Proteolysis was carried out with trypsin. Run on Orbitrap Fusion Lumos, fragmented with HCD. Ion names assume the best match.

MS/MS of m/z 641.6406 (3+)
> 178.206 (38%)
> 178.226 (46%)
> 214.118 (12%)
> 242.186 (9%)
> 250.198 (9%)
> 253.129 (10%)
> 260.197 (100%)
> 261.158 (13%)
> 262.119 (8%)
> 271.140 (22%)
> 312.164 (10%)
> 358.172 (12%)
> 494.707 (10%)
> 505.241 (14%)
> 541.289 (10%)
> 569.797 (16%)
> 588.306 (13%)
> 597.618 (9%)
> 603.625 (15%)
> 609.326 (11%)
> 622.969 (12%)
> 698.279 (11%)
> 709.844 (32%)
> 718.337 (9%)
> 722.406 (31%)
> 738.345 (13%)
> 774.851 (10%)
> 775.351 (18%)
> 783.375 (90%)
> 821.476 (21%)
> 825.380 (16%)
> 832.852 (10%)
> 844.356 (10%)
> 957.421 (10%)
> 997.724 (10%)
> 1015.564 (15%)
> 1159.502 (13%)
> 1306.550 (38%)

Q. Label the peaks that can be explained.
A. y2-H2O 242.186; b3(2+) 253.129; y2 260.197; internal FN 262.119; b2 358.172; b3 505.241; y10(2+) 588.306; y5 609.326; y12(2+) 709.844; y6 722.406; b12(2+) 774.851; b12(2+) 13C 775.351; y13(2+) 783.375; y7 821.476; y9 1015.564

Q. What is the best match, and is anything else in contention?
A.
1. DK[GG]FNEC[Carbamidomethyl]GHVLYADIK, 0.99

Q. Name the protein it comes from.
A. Heterogeneous nuclear ribonucleoprotein M (HNRNPM, P52272), residues 671 to 685.

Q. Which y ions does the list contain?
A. y2, y5, y6, y7, y9, y10, y12 and y13.

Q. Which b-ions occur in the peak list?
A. b2, b3 and b12.